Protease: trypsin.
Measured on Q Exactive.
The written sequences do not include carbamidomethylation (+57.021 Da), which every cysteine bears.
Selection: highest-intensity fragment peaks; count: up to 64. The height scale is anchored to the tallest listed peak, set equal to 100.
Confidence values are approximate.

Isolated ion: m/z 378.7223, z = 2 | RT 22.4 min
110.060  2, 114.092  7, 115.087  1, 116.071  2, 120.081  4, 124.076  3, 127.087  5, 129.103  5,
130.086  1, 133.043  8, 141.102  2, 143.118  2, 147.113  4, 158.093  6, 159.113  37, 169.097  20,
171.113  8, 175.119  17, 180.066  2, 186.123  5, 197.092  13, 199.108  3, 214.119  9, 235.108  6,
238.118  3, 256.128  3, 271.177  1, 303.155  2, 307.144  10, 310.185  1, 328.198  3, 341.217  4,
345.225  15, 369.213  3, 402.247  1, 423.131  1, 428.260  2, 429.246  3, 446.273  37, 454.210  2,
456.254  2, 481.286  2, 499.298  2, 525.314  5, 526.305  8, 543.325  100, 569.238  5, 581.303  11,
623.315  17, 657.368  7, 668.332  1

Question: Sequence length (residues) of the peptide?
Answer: Residues: 7.

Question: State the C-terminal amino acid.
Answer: R, that is, arginine.

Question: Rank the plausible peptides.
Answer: VNPTGLR
Confidence in the match: 0.99

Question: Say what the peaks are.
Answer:
* 175.119 = y1
* 345.225 = y3
* 446.273 = y4
* 543.325 = y5
* 657.368 = y6
* 214.119 = b2
* 158.093 = y1-NH3
* 271.177 = y2-NH3
* 328.198 = y3-NH3
* 428.260 = y4-H2O
* 429.246 = y4-NH3
* 525.314 = y5-H2O
* 197.092 = b2-NH3
* 186.123 = a2
* 143.118 = int. GL-CO
* 171.113 = int. GL
* 199.108 = int. PT
* 238.118 = int. PTG-H2O
* 256.128 = int. PTG
* 369.213 = int. PTGL